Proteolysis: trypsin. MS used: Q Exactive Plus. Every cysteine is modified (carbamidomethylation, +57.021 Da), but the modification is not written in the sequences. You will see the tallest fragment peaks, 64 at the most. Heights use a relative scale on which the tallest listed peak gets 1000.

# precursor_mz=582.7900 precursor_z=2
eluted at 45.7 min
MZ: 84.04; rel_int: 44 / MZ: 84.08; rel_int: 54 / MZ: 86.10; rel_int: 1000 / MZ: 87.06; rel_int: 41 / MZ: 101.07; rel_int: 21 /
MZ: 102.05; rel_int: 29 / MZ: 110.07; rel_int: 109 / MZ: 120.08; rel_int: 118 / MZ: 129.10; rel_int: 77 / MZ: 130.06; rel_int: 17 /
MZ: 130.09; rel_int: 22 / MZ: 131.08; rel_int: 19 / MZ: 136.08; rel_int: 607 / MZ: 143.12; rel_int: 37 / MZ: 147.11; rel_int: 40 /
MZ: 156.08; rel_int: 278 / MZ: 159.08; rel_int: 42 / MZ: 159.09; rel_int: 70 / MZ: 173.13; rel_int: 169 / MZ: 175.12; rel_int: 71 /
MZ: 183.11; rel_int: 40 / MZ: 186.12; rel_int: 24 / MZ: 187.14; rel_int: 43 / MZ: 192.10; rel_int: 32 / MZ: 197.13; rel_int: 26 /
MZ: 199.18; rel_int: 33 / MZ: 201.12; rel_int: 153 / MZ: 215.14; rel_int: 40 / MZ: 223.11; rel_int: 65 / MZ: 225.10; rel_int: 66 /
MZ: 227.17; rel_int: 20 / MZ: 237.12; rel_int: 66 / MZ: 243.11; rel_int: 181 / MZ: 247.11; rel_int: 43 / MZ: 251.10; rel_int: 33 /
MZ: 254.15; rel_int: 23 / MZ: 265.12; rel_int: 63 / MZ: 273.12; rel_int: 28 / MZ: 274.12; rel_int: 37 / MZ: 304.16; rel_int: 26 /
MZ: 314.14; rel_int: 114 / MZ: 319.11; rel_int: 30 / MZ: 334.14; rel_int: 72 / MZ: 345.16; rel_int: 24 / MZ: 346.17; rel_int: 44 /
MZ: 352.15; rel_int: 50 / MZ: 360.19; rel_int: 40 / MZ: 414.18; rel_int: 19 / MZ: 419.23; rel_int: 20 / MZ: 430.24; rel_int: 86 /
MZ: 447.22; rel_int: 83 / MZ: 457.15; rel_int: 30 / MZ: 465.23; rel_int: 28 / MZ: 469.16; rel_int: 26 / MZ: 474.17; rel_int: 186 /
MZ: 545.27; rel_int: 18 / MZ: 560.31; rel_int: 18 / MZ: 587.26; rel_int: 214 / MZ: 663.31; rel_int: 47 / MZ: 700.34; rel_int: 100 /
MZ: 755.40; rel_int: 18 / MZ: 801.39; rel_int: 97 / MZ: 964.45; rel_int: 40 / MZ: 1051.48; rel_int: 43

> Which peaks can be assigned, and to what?
86.10 → immonium L/I
136.08 → immonium Y
156.08 → y1
587.26 → y5
474.17 → y4
243.11 → y2
173.13 → a2
201.12 → b2
314.14 → y3
110.07 → immonium H
700.34 → y6
801.39 → y7
447.22 → b4-H2O
334.14 → int SYT-H2O
237.12 → int YT-CO
225.10 → y2-H2O
223.11 → int SY-CO
265.12 → int YT
352.15 → int SYT
346.17 → b3-H2O
247.11 → int YT-H2O
187.14 → int TI-CO
1051.48 → y9
159.08 → int AS
183.11 → b2-H2O
964.45 → y8
215.14 → int TI
274.12 → int LC
199.18 → int IL-CO
251.10 → int SY
319.11 → int CAS
465.23 → b4
197.13 → int TI-H2O
345.16 → int LCA
227.17 → int IL
131.08 → int AS-CO
560.31 → b5-H2O

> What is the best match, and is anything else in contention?
ISYTILCASH
Estimated probability: 99%
Next best: -

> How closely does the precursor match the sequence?
Error +0.8 ppm vs. calculated m/z 582.7895.